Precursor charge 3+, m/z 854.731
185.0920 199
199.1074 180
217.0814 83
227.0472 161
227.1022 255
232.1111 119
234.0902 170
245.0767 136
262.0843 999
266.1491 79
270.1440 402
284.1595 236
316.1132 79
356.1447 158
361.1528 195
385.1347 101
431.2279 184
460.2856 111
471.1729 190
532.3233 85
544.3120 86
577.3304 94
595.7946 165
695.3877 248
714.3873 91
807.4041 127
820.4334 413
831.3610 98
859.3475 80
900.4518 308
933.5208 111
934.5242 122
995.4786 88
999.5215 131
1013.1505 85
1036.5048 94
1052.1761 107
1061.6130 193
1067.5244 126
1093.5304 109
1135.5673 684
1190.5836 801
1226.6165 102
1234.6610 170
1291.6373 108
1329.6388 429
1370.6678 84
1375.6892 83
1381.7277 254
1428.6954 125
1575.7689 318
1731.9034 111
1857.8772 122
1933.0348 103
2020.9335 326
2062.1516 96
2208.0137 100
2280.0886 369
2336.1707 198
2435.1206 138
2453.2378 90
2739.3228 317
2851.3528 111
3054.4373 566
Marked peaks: 1329.6388 (y12) | 1575.7689 (y14) | 900.4518 (y8) | 999.5215 (y9) | 1428.6954 (y13) | 2208.0137 (y20) | 577.3304 (y5) | 714.3873 (y6)
Possible peptides:
* GAPEEDSAMVFVSNEVGEHSITTR: 90%
Monoisotopic mass: 2561.1704 Da
Share of listed intensity explained: 12%
Bonds covered: 8 of 23
Taxon: Homo sapiens
Order not shown by the fragments: G1-E4, E5-V10, S13-E15, G17-E18, S20-R24

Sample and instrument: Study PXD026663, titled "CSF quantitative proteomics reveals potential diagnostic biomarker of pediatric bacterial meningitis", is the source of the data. The specimen is from Homo sapiens. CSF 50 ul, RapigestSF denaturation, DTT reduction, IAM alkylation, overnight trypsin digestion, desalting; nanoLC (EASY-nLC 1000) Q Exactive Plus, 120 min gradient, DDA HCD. Sample conditions: material: cerebrospinal fluid. The proteins underwent trypsin digestion. Processing: isotope clusters collapsed and converted to charge 1; other peaks left as measured.